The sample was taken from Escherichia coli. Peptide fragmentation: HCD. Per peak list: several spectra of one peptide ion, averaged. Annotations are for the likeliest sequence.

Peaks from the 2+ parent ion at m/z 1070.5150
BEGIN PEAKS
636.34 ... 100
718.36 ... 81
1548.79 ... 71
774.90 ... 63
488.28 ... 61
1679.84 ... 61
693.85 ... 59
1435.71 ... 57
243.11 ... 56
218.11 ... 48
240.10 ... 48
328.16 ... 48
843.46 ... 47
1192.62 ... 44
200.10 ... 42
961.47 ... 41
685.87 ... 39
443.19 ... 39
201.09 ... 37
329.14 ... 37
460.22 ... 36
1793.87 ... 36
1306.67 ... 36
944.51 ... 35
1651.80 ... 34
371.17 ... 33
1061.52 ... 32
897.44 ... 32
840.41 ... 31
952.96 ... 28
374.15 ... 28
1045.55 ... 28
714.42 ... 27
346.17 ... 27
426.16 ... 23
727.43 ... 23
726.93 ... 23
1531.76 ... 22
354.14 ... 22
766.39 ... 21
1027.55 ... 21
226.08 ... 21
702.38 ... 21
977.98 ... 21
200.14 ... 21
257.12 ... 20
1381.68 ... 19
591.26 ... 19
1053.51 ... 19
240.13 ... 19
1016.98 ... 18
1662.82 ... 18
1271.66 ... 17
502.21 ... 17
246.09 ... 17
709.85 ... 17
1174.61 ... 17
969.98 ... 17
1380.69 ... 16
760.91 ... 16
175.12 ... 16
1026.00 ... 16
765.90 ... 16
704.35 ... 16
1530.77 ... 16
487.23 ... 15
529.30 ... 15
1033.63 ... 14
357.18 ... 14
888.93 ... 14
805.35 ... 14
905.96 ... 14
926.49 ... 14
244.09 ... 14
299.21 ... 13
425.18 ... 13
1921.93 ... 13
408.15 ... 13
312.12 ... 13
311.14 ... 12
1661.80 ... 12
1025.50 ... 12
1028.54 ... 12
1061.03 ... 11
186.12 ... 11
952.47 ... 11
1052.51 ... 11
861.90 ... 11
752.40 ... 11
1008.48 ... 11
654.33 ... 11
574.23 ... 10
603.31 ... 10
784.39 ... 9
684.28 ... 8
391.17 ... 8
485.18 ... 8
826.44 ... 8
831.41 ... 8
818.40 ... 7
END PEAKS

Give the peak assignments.
y_2 +QA = 218.11, y_3 +Q = 346.17, y_4 +N = 460.22, y_5 +M = 591.26, b_2 +AK = 200.14, b_3 +V = 299.21, b_5 +TE = 529.30, b_11++ = 654.33, b_17++ = 1026.00, y_2-H2O = 200.10, y_2-NH3 = 201.09, y_3-H2O = 328.16, y_3-NH3 = 329.14, y_4-NH3 = 443.19, y_5-NH3 = 574.23, y_14-H2O++ = 861.90, b_7-H2O = 826.44, b_9-H2O = 1028.54, b_12-H2O++ = 709.85, b_13-H2O = 1531.76, b_13-H2O++ = 766.39, b_14-H2O = 1662.82, b_15-H2O++ = 888.93, b_16-H2O++ = 952.96, b_17-H2O++ = 1016.98, prec-H2O++ = 1061.52, int. NEL = 357.18, int. NQQ = 371.17, int. MNQ = 374.15, int. FNE = 391.17, int. LMNQ = 487.23, int. MNQQ = 502.21

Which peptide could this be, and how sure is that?
AKVTEK[+58.0055]ETTFNELMNQQA
Match confidence: 0.99

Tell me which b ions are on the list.
b2, b3, b5, b11 and b17.

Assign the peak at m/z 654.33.
That peak, m/z 654.33, is b_11++: the first 11 residues (AKVTEKETTFN), charge 2+.